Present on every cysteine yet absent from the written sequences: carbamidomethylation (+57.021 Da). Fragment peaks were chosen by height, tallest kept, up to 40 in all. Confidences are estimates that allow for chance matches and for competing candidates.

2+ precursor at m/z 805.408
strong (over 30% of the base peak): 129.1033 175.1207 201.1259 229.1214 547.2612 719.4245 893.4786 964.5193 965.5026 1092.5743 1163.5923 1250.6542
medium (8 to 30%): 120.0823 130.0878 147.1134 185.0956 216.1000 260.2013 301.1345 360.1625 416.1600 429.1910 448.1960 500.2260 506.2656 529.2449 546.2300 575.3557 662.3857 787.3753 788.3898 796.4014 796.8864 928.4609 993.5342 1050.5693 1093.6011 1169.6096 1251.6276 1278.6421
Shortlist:
#1 DIMSAQASSGSTSVLR | 99%
Modifications: none
Elemental formula: C64H112N20O26S
Monoisotopic mass: 1608.7777 Da
Share of listed intensity explained: 57%
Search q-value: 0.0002
Taxon: Homo sapiens
Termini: one end was not made by the enzyme
Assigned peaks: 175.1207 = y1+ | 201.1259 = a2+ | 229.1214 = b2+ | 360.1625 = b3+ | 429.1910 = b4-H2O+ | 500.2260 = b5-H2O+ | 575.3557 = y5+ | 662.3857 = y6+ | 719.4245 = y7+ | 796.4014 = precursor-H2O++ | 796.8864 = precursor-NH3++ | 893.4786 = y9+ | 964.5193 = y10+ | 1092.5743 = y11+ | 1163.5923 = y12+ | 1250.6542 = y13+

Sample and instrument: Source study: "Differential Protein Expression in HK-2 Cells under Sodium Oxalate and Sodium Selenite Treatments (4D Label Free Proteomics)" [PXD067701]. The material is from Homo sapiens. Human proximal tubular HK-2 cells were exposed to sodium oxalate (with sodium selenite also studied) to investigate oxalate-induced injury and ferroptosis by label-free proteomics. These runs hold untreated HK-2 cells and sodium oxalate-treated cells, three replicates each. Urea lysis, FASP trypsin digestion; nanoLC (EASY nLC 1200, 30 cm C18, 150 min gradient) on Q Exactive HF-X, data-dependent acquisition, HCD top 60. Protease for the digest: trypsin. Spectra were acquired by HCD fragmentation.